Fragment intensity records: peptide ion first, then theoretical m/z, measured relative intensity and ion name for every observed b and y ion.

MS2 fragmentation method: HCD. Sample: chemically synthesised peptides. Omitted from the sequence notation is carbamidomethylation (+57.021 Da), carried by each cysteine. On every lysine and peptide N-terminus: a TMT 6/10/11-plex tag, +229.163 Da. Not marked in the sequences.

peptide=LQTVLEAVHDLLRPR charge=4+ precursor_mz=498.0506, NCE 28
272.172	2	y2
302.847	1	y7+++
327.724	6	y5++
335.870	2	y8+++
343.254	3	b1
359.549	5	y9+++
385.238	2	y6++
402.563	2	y10+++
440.258	16	y11+++
453.767	15	y7++
471.313	13	b2
473.281	1	y12+++
503.301	15	y8++
538.820	41	y9++
572.361	46	b3
603.341	72	y10++
654.441	6	y5
659.883	100	y11++
671.429	31	b4
709.417	6	y12++
759.941	2	y13++
769.468	1	y6
784.513	6	b5
913.556	2	b6
984.593	1	b7

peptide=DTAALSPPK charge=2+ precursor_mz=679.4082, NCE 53
345.197	100	b1
376.276	62	y1
446.245	78	b2
473.328	54	y2
517.282	99	b3
570.381	11	y3
588.319	62	b4
657.413	3	y4
701.403	7	b5
788.435	1	b6

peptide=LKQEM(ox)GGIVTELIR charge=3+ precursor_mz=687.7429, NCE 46
175.119	100	y1
288.203	10	y2
343.254	29	b1
350.760	20	b2++
401.287	38	y3
414.789	23	b3++
479.310	23	b4++
530.330	15	y4
552.828	1	b5++
581.339	2	b6++
609.849	12	b7++
631.377	10	y5
666.391	7	b8++
700.512	2	b2
715.926	1	b9++
730.446	9	y6
843.530	3	y7
900.551	5	y8
957.573	17	y9
1218.692	2	b7

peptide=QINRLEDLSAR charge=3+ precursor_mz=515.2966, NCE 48
175.119	100	y1
246.156	10	y2
333.188	19	y3
358.229	93	b1
371.232	20	b4++
427.774	2	b5++
446.272	69	y4
471.313	28	b2
492.295	14	b6++
549.809	73	b7++
561.299	19	y5
585.356	19	b3
606.351	4	b8++
649.867	3	b9++
685.385	3	b10++
690.342	21	y6
803.426	12	y7
1098.610	3	b7

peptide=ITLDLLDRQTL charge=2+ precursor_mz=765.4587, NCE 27
233.150	5	y2
343.254	51	b1
444.302	14	b2
517.309	63	y4
557.386	13	b3
585.358	35	b8++
649.388	13	b9++
672.413	100	b4
699.911	55	b10++
745.420	7	y6
785.497	14	b5
858.504	64	y7
898.581	10	b6
973.531	8	y8
1013.608	36	b7
1086.615	6	y9
1187.663	33	y10

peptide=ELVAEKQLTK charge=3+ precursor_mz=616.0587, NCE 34
359.213	100	b1
376.276	50	y1
472.297	50	b2
477.323	50	y2
538.366	75	y5++
564.855	50	b6++
571.365	25	b3
590.407	25	y3
628.884	50	b7++
638.405	50	y7++
685.426	25	b8++
687.940	25	y8++
744.482	50	y9++

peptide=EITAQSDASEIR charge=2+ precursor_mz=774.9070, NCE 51
175.119	76	y1
288.203	49	y2
359.213	100	b1
417.246	3	y3
472.297	35	b2
504.278	3	y4
573.345	43	b3
575.315	21	y5
644.382	22	b4
772.440	7	b5
777.374	1	y7
859.472	1	b6
974.499	6	b7